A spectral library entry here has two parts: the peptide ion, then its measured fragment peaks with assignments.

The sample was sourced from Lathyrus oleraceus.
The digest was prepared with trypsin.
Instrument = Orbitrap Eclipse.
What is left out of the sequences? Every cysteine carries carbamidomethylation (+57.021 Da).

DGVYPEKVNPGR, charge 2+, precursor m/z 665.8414
129.102 2
136.075 12 imm(Y)
173.055 2 b(2)
175.119 3 y(1)
199.107 2 internal PE-CO
227.102 5 internal PE
233.128 1
244.129 10 a(3)
272.124 32 b(3)
312.167 1 y(3)-NH3
329.193 7 y(3)
335.704 3 y(6)++
355.198 5 internal PEK
390.167 1 internal YPE
400.226 2 y(7)++
407.192 1 a(4)
426.210 1 y(4)-NH3
430.741 2
435.187 3 b(4)
440.239 1 y(8)-NH3++
443.237 8 y(4)
448.751 49 y(8)++
454.266 2 internal PEKV
518.262 1 internal YPEK
521.278 2 y(9)-H2O++
530.283 39 y(9)++
542.305 11 y(5)
568.309 2 internal PEKVN
579.818 2 y(10)++
608.329 13 y(11)++
656.835 5 prec-H2O++
657.326 2 prec-NH3++
670.400 14 y(6)
799.442 11 y(7)
878.483 1 y(8)-H2O
879.466 4 y(8)-NH3
888.447 2 b(8)
896.494 100 y(8)
1002.488 1 b(9)
1059.557 16 y(9)
Conf.: 99%

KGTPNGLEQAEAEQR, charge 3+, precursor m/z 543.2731
102.055 11 imm(E)
129.102 29
130.086 18
136.075 31
145.097 12
147.113 16
155.081 16
173.092 18
175.119 43 y(1)
187.144 34
212.103 11
215.139 18
230.096 23
240.097 19
241.064 33
258.091 14
268.166 17
303.178 19 y(2)
304.163 13
322.090 15
403.206 21
407.198 13 y(7)-H2O++
426.236 17
432.221 21 y(3)
437.119 15
502.275 28
503.258 60 y(4)
511.237 33
517.272 13
525.276 12
534.278 30
534.772 13
537.282 12 b(6)-H2O
555.291 45 b(6)
614.320 35
632.303 69 y(5)
639.329 12
649.344 35
668.373 44 b(7)
681.331 13
697.363 12
698.367 29
699.371 36
703.339 70 y(6)
740.380 12
752.278 40
764.371 100
766.335 15
782.357 16
797.417 39 b(8)
799.411 18
800.416 25
809.405 26
814.379 16 y(7)-NH3
831.398 24 y(7)
847.409 26
865.363 45
871.388 19
873.414 13
911.404 30
913.500 17
925.451 23
960.445 12 y(8)
972.462 12
Conf.: 99%